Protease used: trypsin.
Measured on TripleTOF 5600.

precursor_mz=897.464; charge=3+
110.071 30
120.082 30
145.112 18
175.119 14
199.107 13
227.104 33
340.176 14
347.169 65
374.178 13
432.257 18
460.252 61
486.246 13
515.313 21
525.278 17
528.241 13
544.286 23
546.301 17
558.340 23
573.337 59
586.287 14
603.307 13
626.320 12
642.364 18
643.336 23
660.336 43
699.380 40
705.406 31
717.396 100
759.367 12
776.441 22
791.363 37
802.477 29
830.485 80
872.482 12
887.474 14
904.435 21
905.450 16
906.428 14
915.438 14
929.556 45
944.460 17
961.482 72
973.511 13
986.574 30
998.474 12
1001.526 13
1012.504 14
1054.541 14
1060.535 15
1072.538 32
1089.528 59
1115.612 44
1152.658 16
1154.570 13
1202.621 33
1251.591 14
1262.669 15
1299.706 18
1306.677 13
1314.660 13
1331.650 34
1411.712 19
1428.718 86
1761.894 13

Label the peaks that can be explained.
175.119 = y1 +R, 603.307 = y5, 791.363 = y7 +MG, 904.435 = y8 +I, 961.482 = y9 +G, 1089.528 = y10 +Q, 1202.621 = y11 +L, 1331.650 = y12 +E, 1428.718 = y13 +P, 347.169 = b2 +(itraq4)-SD, 460.252 = b3 +L, 573.337 = b4 +L, 717.396 = b6 +SG, 830.485 = b7 +L, 929.556 = b8 +V, 986.574 = b9 +G, 1115.612 = b10 +E, 1262.669 = b11 +F, 642.364 = b5-18, 699.380 = b6-18, 432.257 = a3, 802.477 = a7, 199.107 = internal PE-28, 227.104 = internal PE, 110.071 = imm(H), 120.082 = imm(F)

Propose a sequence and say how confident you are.
(itraq4)-SDLLSGLVGEFPELQGIMGGHYAR
Reliability: 99%

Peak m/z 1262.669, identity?
The peak at m/z 1262.669 comes from b11, that is, the first 11 residues (SDLLSGLVGEF), charge 1+.

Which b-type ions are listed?
b2, b3, b4, b6, b7, b8, b9, b10 and b11.